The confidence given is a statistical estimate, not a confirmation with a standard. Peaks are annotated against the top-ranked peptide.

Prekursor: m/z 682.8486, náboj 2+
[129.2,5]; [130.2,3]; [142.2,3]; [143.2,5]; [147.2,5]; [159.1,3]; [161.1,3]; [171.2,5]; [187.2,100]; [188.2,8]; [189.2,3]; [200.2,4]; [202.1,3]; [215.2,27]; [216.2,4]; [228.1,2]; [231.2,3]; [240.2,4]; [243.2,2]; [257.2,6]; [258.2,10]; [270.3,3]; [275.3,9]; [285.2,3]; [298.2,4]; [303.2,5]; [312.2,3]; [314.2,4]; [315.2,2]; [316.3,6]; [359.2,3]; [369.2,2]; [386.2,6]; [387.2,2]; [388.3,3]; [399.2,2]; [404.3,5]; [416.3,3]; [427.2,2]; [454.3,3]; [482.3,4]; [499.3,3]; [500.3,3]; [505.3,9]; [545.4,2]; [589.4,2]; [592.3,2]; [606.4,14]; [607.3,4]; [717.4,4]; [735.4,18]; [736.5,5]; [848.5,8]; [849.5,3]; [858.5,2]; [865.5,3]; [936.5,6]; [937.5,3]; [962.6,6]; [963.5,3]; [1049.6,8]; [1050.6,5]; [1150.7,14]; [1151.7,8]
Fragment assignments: 129.2 (y1-H2O) | 147.2 (y1) | 187.2 (a2) | 215.2 (b2) | 257.2 (y2-H2O) | 258.2 (y2-NH3) | 275.3 (y2) | 298.2 (b3-H2O) | 316.3 (b3) | 404.3 (y3) | 499.3 (b5-H2O) | 500.3 (b5-NH3) | 505.3 (y4) | 589.4 (y5-NH3) | 606.4 (y5) | 607.3 (y5 isotope) | 717.4 (y6-H2O) | 735.4 (y6) | 736.5 (y6 isotope) | 848.5 (y7) | 849.5 (y7 isotope) | 962.6 (y8) | 963.5 (y8 isotope) | 1049.6 (y9) | 1050.6 (y9 isotope) | 1150.7 (y10) | 1151.7 (y10 isotope)
Candidate: TLTSNIETTEQK
Confidence: 99%
Competing matches: nothing close
Elemental formula: C56H97N15O24 | Calculated monoisotopic mass: 1363.6831 Da | Precursor error: -0.3 ppm | Matched intensity: 70% | Cleavages seen: 10 of 11 | Measured neutral mass: 1363.683 Da | Residues the ladder does not order: T1-L2

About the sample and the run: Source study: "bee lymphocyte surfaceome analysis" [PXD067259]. Sample species: Apis mellifera. Cleaved with trypsin. Note that the data were acquired on Orbitrap Exploris 240 with HCD fragmentation. The fragment scans are low resolution (about ±0.5 m/z).